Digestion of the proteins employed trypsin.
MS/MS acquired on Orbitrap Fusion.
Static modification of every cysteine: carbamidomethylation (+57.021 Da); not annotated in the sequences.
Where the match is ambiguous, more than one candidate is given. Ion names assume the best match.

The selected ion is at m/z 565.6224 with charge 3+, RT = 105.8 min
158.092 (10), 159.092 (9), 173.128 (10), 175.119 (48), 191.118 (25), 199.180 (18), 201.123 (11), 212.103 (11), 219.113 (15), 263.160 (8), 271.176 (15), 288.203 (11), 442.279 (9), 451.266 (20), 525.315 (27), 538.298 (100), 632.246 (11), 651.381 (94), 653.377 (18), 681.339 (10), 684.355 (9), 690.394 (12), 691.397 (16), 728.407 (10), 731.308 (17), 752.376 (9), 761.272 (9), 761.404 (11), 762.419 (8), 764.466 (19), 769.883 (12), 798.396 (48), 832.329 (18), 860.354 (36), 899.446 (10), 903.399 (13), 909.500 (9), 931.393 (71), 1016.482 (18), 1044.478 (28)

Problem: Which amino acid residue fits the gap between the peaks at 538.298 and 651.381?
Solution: Gap 113.083: leucine or isoleucine (L/I), residue mass 113.084.

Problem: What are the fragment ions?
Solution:
158.09 → y(1)-NH3+
173.13 → int(IS-CO)
175.12 → y(1)+
201.12 → int(IS)
271.18 → y(2)-NH3+
288.20 → y(2)+
451.27 → y(3)+
538.30 → y(4)+
651.38 → y(5)+
731.31 → b(7)+
764.47 → y(6)+
769.88 → y(13)++
798.40 → y(14)++
860.35 → b(8)+
903.40 → a(9)+
931.39 → b(9)+
1016.48 → a(10)+
1044.48 → b(10)+

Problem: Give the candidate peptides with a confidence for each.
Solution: VGGDRMDEAIISYLR (prob. 0.99)